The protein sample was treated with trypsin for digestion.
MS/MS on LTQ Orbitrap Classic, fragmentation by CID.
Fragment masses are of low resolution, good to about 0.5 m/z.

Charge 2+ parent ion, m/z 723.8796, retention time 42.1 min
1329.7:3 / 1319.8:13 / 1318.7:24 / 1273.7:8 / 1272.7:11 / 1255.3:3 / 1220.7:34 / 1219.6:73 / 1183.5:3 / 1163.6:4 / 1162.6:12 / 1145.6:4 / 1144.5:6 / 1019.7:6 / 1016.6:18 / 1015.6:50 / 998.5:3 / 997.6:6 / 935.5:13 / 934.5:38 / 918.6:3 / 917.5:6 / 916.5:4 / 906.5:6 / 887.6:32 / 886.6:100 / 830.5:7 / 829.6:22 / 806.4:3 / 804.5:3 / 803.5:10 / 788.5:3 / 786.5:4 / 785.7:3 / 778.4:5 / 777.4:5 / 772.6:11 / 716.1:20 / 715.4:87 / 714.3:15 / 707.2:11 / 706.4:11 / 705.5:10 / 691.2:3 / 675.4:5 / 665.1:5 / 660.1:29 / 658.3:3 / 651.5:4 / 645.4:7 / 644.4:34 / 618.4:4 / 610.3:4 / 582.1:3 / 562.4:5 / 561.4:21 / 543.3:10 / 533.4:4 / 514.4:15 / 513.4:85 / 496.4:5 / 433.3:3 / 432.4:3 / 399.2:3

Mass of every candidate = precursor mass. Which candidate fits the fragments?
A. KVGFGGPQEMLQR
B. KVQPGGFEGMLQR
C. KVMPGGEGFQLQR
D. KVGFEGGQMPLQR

Candidate D: KVGFEGGQMPLQR. How many b and y ions does each candidate match? 11 for A, 7 for B, 10 for C and 20 for D.

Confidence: confident
What each peak is: [(432.4, "b4"), (496.4, "y4-NH3"), (513.4, "y4"), (514.4, "y4 13C"), (533.4, "a5"), (543.3, "b5-H2O"), (561.4, "b5"), (562.4, "b5 13C"), (618.4, "b6"), (644.4, "y5"), (645.4, "y5 13C"), (660.1, "y12²⁺"), (675.4, "b7"), (715.4, "precursor-H2O²⁺"), (772.6, "y6"), (786.5, "b8-NH3"), (803.5, "b8"), (804.5, "b8 13C"), (829.6, "y7"), (830.5, "y7 13C"), (886.6, "y8"), (887.6, "y8 13C"), (906.5, "a9"), (916.5, "b9-H2O"), (917.5, "b9-NH3"), (918.6, "b9-NH3 13C"), (934.5, "b9"), (935.5, "b9 13C"), (997.6, "y9-H2O"), (1015.6, "y9"), (1016.6, "y9 13C"), (1162.6, "y10"), (1163.6, "y10 13C"), (1219.6, "y11"), (1220.7, "y11 13C"), (1272.7, "b12"), (1273.7, "b12 13C"), (1318.7, "y12"), (1319.8, "y12 13C")]